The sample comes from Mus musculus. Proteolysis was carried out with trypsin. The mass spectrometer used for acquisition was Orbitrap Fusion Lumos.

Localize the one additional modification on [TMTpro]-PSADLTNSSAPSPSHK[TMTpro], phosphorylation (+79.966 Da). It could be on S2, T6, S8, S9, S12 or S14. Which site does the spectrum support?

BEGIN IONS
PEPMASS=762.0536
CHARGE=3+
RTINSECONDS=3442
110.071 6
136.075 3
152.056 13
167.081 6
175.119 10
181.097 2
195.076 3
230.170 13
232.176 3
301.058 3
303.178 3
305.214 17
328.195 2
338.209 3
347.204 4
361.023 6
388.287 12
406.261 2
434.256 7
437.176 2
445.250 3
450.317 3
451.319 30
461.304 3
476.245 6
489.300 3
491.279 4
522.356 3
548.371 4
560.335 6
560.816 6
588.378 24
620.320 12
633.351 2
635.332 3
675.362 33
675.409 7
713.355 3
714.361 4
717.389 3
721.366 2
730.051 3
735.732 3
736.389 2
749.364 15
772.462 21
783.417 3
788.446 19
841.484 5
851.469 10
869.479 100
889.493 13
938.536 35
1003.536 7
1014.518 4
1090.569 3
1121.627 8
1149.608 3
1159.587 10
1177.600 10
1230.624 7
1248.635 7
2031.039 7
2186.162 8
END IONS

[TMTpro]-PSADLTNSSAPS[Phospho]PSHK[TMTpro], with S12 as the site. When tested against y3++ at 338.209, y3 at 675.409 and y4 at 772.462, the placement at S12 holds and the placement at S14 does not. Modification at S12 explains b9 at 1177.600 and b10 at 1248.635; modification at S9 does not. The observation of b8 at 1090.569, b9 at 1177.600 and b10 at 1248.635 is consistent with S12 and inconsistent with S8.

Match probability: 0.99
Fragment annotation:
* 110.071 = imm H
* 305.214 = cleaved tag
* 338.209 = y3++
* 451.319 = y1
* 461.304 = a2
* 489.300 = b2
* 560.335 = b3
* 588.378 = y2
* 675.362 = b4
* 675.409 = y3
* 772.462 = y4
* 788.446 = b5
* 841.484 = y5-H3PO4
* 889.493 = b6
* 938.536 = y6-H3PO4
* 1003.536 = b7
* 1090.569 = b8
* 1149.608 = a9
* 1159.587 = b9-H2O
* 1177.600 = b9
* 1230.624 = b10-H2O
* 1248.635 = b10